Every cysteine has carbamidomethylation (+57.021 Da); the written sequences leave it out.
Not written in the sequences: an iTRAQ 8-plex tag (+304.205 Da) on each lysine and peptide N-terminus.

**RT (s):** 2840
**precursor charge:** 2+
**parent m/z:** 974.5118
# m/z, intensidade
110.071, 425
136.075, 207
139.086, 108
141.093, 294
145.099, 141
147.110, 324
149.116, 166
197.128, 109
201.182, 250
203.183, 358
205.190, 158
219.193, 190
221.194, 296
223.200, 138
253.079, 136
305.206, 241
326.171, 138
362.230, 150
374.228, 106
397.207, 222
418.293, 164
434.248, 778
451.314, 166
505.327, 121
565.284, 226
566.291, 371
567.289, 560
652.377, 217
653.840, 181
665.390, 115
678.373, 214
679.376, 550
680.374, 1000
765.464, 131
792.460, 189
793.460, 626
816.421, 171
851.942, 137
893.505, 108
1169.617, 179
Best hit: GFGVVEFEHPVEAVQ [tentative]
Observed mass: 1947.009 Da
Fragment matches:
110.07	H immonium
362.23	b(1)
653.84	b(9)++
665.39	b(4)
816.42	b(12)++
851.94	b(13)++
893.51	b(6)
1169.62	b(8)

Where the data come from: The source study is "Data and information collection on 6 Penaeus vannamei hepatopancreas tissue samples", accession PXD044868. This sample is of Penaeus vannamei origin. Shrimp (Penaeus vannamei) were injected with dsRNA against interferon regulatory factor (PvIRF) or control EGFP dsRNA, then infected with white spot syndrome virus 12 h later. Hepatopancreas was collected 12 h after infection, pooled into three subgroups per group, and profiled by iTRAQ quantitative proteomics. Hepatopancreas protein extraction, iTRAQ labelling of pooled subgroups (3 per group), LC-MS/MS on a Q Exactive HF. The sample: material: hepatopancreas; treatment: white spot syndrome virus infection; time: 12 h post infection. The digesting enzyme was trypsin. The mass spectrometer used for acquisition was Q Exactive HF.